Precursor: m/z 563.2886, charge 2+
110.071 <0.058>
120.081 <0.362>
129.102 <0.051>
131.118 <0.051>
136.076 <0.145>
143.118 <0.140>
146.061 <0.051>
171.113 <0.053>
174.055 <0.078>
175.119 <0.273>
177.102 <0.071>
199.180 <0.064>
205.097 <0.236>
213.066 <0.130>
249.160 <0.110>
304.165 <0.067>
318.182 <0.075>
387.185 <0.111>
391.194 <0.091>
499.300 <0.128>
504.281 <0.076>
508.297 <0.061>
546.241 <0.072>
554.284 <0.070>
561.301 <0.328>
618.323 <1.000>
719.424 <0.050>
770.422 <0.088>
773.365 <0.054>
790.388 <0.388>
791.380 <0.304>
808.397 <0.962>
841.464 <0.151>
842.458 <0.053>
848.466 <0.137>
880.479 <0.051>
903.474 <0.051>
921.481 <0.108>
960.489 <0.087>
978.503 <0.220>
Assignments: {"immonium F": 120.081, "int GI-28": 143.118, "int GI": 171.113, "y(1)": 175.119, "a(2)": 177.102, "b(2)": 205.097, "y(2)": 304.165, "b(3)": 318.182, "y(3)": 391.194, "y(4)": 504.281, "p-18^2": 554.284, "y(5)": 561.301, "y(6)": 618.323, "y(7)-18": 790.388, "y(7)": 808.397, "y(8)-18": 903.474, "y(8)": 921.481, "y(9)-18": 960.489, "y(9)": 978.503}
Candidate sequences: {"FGIW(kyn)GGLSER": 0.90}
Mods: oxidation to kynurenine on W4; Chemical formula: C51H76N14O15; Share of listed intensity explained: 70%; Bond coverage: 9 of 9; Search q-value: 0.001; Protein match: Transcriptional regulator WhiB2 (whiB2, O53353); Taxon: Mycobacterium tuberculosis

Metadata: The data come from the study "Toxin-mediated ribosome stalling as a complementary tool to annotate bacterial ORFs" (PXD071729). Species sampled: Mycobacterium tuberculosis H37Rv. Cultures induced with anhydrotetracycline 36 h, labelled with azidohomoalanine 12 h; newly synthesized proteins captured on alkyne click-chemistry resin, on-column trypsin digestion; label-free LC-MS/MS on Orbitrap Eclipse. Proteolysis was carried out with trypsin. Acquired on Orbitrap Eclipse.